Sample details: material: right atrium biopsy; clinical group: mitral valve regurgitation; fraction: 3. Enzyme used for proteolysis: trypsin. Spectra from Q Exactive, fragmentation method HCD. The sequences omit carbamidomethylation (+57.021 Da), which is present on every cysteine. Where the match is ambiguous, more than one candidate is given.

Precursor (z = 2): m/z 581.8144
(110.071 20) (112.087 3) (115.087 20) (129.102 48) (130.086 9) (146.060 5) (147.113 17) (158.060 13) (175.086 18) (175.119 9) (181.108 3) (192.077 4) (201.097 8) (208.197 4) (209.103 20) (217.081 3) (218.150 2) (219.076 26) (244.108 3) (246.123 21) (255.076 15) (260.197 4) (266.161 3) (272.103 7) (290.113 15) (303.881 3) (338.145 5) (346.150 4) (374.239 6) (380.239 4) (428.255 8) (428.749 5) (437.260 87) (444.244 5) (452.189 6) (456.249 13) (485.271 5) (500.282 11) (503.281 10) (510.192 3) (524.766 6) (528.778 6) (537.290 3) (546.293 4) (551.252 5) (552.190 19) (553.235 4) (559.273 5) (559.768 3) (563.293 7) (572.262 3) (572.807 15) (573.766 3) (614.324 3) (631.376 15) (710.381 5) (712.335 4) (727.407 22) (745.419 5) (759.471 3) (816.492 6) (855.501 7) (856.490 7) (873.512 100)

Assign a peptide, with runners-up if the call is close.
AW[Dioxidation]GGKKENLK, probability 90%

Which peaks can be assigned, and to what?
147.113: y1
260.197: y2
374.239: y3
503.281: y4
631.376: y5
759.471: y6
380.239: y6(2+)
816.492: y7
873.512: y8
437.260: y8(2+)
546.293: y9(2+)
290.113: b2
129.102: y1-H2O
130.086: y1-NH3
485.271: y4-H2O
855.501: y8-H2O
856.490: y8-NH3
428.255: y8-H2O(2+)
428.749: y8-NH3(2+)
537.290: y9-H2O(2+)
272.103: b2-H2O
572.807: parent-H2O(2+)
500.282: int(KKEN)